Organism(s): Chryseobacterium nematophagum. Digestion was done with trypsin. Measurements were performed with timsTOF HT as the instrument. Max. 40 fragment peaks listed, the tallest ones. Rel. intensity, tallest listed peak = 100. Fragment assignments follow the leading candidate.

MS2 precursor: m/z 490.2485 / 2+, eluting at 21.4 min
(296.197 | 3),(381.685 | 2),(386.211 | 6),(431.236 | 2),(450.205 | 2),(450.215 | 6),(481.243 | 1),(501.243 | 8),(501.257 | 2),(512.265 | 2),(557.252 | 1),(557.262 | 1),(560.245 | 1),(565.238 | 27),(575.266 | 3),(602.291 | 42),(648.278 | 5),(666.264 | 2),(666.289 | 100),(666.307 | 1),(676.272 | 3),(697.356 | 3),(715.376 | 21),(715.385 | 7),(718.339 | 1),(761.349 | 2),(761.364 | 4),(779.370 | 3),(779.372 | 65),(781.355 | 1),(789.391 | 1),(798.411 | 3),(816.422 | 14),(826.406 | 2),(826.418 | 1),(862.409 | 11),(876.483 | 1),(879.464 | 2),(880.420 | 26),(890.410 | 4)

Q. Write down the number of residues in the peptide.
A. Length: 9 residues.

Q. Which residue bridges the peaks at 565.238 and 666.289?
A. The observed gap, 101.051, agrees with the residue mass of threonine (T), 101.048.

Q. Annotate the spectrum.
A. 450.215 (y4); 565.238 (y5); 666.289 (y6); 779.372 (y7); 880.420 (y8); 501.243 (y5-CH4SO); 602.291 (y6-CH4SO); 648.278 (y6-H2O); 715.376 (y7-CH4SO); 761.364 (y7-H2O); 816.422 (y8-CH4SO); 862.409 (y8-H2O); 296.197 (b3-H2O); 481.243 (precursor-H2O^2)

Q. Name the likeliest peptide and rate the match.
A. VTITDM(+15.99)AGR
Match confidence: 99%

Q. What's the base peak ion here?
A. At m/z 666.289: y6, corresponding to the last 6 residues (TDMAGR), charge 1+.

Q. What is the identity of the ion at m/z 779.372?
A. Ion: y7. m/z: 779.372. Corresponds to the last 7 residues (ITDMAGR), charge 1+.

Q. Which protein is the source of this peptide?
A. T9SS C-terminal target domain-containing protein (D1631_17995, A0A3M7TJD8), residues 572 to 580 (other genes whose proteins hold it: 1).